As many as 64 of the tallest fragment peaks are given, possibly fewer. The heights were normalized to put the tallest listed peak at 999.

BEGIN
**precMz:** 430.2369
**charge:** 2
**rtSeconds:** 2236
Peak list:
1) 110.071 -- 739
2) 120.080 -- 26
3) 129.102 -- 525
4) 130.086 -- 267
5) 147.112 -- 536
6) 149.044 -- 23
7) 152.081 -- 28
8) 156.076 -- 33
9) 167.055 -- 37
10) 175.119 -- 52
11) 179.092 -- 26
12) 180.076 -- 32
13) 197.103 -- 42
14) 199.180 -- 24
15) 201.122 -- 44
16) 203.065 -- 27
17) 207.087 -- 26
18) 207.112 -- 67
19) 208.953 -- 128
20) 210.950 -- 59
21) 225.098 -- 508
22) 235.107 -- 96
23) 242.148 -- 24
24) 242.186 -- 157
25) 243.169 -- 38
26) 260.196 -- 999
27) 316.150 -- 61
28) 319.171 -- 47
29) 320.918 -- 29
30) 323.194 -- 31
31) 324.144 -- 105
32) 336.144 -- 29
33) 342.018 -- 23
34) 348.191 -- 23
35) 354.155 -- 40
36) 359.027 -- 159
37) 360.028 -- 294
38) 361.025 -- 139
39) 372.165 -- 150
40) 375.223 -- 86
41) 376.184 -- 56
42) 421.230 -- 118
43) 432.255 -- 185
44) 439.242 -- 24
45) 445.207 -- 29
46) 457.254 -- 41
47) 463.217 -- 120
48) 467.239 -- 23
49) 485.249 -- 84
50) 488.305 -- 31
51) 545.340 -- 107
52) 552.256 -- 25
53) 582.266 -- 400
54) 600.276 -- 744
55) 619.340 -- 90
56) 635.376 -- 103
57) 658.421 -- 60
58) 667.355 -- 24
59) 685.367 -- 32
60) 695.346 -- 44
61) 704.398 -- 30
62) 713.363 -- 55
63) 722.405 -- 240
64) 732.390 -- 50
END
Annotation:
m/z 147.112: y1 +K
m/z 260.196: y2 +L
m/z 375.223: y3 +D
m/z 488.305: y4 +I
m/z 635.376: y5 +F
m/z 722.405: y6 +S
m/z 225.098: b2 +HS
m/z 372.165: b3 +F
m/z 485.249: b4 +I
m/z 600.276: b5 +D
m/z 713.363: b6 +L
m/z 129.102: y1-H2O
m/z 130.086: y1-NH3
m/z 242.186: y2-H2O
m/z 243.169: y2-NH3
m/z 704.398: y6-H2O
m/z 207.087: b2-H2O
m/z 354.155: b3-H2O
m/z 467.239: b4-H2O
m/z 582.266: b5-H2O
m/z 695.346: b6-H2O
m/z 197.103: a2
m/z 457.254: a4
m/z 685.367: a6
m/z 421.230: precursor-H2O^2
m/z 207.112: int SF-CO
m/z 235.107: int SF
m/z 348.191: int SFI
m/z 376.184: int FID
m/z 463.217: int SFID
m/z 110.071: H immonium
m/z 120.080: F immonium
Sequence: HSFIDLK
Probability correct: 0.95
Mods: none | Error: -0.8 ppm | Matched intensity: 76% | Bond coverage: 6 of 6 | Stretches of unproven order: none

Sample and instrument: The material is from Homo sapiens. Proteins were subjected to digestion with trypsin. Precursor fragmentation: HCD.